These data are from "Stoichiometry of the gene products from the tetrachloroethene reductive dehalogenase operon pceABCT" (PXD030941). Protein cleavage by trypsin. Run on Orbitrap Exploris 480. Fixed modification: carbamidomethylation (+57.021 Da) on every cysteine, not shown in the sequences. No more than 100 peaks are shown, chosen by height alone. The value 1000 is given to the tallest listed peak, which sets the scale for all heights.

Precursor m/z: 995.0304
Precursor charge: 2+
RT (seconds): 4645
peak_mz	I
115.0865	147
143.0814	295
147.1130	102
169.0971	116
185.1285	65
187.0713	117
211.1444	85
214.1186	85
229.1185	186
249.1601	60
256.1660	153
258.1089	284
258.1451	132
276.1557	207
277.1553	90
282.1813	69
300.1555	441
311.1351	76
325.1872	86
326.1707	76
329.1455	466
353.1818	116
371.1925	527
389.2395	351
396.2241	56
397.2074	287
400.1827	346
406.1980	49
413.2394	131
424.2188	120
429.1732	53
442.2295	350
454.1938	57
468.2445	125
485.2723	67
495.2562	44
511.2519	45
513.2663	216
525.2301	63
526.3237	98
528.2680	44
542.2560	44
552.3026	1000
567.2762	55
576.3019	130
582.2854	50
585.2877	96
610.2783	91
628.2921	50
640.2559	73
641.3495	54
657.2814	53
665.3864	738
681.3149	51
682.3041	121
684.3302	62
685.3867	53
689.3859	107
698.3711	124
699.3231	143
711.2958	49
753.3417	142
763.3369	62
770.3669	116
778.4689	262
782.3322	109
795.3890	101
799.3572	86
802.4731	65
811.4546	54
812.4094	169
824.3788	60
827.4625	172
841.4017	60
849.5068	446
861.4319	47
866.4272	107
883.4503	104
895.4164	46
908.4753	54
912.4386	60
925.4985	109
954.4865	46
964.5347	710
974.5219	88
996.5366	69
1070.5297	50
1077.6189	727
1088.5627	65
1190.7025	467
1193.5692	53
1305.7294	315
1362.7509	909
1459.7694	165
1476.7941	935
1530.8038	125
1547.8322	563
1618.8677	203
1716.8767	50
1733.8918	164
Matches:
1) AALDAANGDLLDAIIYLEK | high, 99%
PTMs: none; Calculated mass: 1988.0466 Da; Share of listed intensity explained: 73%; Backbone bonds with an ion: 17 of 18; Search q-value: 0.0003; Observed mass: 1988.046 Da; Stretches of unproven order: none
What each peak is:
y(1): 147.1130
y(2): 276.1557
y(3): 389.2395
y(4): 552.3026
y(5): 665.3864
y(6): 778.4689
y(7): 849.5068
y(8): 964.5347
y(9): 1077.6189
y(10): 1190.7025
y(11): 1305.7294
y(12): 1362.7509
y(13): 1476.7941
y(14): 1547.8322
y(15): 1618.8677
y(16): 1733.8918
b(2): 143.0814
b(3): 256.1660
b(4): 371.1925
b(5): 442.2295
b(6): 513.2663
b(8): 684.3302
b(9): 799.3572
b(10): 912.4386
y(2)-H2O: 258.1451
y(13)-NH3: 1459.7694
y(14)-NH3: 1530.8038
y(16)-NH3: 1716.8767
b(4)-H2O: 353.1818
b(5)-H2O: 424.2188
b(6)-H2O: 495.2562
b(7)-NH3: 610.2783
b(9)-NH3: 782.3322
b(10)-NH3: 895.4164
b(13)-H2O: 1193.5692
a(2): 115.0865
a(6): 485.2723
int(AL): 185.1285
int(DA): 187.0713
int(LD): 229.1185
int(IY-CO): 249.1601
int(DAA): 258.1089
int(IY): 277.1553
int(ALD): 300.1555
int(NGDL): 400.1827
int(YLE): 406.1980
int(LLDA): 413.2394